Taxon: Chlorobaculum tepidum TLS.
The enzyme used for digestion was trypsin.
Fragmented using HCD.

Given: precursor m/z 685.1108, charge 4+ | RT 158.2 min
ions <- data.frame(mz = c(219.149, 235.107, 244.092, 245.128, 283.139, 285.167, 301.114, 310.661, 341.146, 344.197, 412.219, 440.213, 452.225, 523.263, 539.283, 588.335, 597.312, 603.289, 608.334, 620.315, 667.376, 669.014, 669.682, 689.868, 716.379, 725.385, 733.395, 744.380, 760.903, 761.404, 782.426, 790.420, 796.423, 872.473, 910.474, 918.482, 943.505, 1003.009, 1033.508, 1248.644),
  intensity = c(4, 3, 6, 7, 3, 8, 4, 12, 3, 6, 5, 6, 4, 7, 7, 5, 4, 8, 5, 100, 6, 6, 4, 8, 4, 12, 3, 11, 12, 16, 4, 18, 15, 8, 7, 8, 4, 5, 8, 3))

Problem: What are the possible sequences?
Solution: RQPGSAFKPFVYAAAIDQGIPANYR
Est. probability: 0.99

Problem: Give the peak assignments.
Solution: 452.225 y_3 +NYR, 523.263 y_4 +A, 620.315 y_5 +P, 310.661 y_5++, 733.395 y_6 +I, 790.420 y_7 +G, 918.482 y_8 +Q, 1033.508 y_9 +D, 285.167 b_2 +RQ, 597.312 b_6, 744.380 b_7 +F, 872.473 b_8 +K, 608.334 b_11++ +PFV, 689.868 b_12++ +Y, 725.385 b_13++ +A, 760.903 b_14++ +A, 796.423 b_15++ +A, 910.474 b_17++ +ID, 1003.009 b_19++ +QG, 669.014 b_19+++, 603.289 y_5-NH3, 716.379 y_6-NH3, 235.107 internal-YA, 244.092 internal-DQ, 245.128 internal-PF, 283.139 internal-QPG, 301.114 internal-DQG, 344.197 internal-PFV, 761.404 b_14++ 13C

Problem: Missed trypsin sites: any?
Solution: 1, located after R1.

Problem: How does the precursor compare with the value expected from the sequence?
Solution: Error in ppm: +0.2 (calculated m/z 685.1107).